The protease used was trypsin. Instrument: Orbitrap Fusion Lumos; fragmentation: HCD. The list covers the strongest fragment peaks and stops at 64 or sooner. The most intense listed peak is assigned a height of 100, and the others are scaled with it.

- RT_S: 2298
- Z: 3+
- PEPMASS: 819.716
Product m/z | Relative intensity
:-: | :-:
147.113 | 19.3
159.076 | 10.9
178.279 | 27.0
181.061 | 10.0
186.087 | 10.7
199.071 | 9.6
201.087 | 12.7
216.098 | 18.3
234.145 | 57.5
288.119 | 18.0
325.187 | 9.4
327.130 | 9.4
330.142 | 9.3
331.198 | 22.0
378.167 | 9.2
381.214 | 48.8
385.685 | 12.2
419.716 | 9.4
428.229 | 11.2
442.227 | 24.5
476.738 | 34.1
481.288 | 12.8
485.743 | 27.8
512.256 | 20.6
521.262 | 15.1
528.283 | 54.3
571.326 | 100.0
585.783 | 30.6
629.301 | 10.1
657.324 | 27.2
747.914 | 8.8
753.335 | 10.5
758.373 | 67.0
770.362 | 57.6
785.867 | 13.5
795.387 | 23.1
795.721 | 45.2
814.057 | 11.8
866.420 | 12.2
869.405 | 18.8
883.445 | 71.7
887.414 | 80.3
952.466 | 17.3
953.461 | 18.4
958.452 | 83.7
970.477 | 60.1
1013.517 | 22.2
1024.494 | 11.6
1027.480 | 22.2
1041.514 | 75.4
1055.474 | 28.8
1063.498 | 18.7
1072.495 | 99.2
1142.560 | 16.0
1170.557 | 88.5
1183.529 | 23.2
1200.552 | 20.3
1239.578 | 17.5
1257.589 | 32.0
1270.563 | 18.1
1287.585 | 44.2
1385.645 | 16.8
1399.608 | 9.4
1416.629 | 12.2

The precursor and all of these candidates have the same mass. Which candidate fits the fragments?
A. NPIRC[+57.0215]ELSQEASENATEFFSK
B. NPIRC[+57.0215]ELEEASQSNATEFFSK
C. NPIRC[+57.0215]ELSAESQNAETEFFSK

C (NPIRC[+57.0215]ELSAESQNAETEFFSK).

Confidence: 99%
Labelled peaks: y1 = 147.11 | int. SA = 159.08 | int. NA = 186.09 | int. AE = 201.09 | int. SQ = 216.10 | y2 = 234.15 | int. SAE = 288.12 | b3 = 325.19 | int. SQN = 330.14 | int. TEF = 378.17 | y3 = 381.21 | b6++ = 385.69 | b7++ = 442.23 | b8-H2O++ = 476.74 | b4 = 481.29 | b8++ = 485.74 | b9-H2O++ = 512.26 | b9++ = 521.26 | y4 = 528.28 | b10++ = 585.78 | b11++ = 629.30 | y5 = 657.32 | b6-NH3 = 753.34 | y6 = 758.37 | b6 = 770.36 | b14++ = 785.87 | b7-NH3 = 866.42 | y7-H2O = 869.41 | b7 = 883.45 | y7 = 887.41 | b8-H2O = 952.47 | b8-H2O isotope = 953.46 | y8 = 958.45 | b8 = 970.48 | a9 = 1013.52 | b9-NH3 = 1024.49 | b9 = 1041.51 | y9-NH3 = 1055.47 | y9 = 1072.50 | a10 = 1142.56 | b10 = 1170.56 | y10-NH3 = 1183.53 | y10 = 1200.55 | b11-H2O = 1239.58 | b11 = 1257.59 | y11-NH3 = 1270.56 | y11 = 1287.59 | b12 = 1385.65 | y12-NH3 = 1399.61 | y12 = 1416.63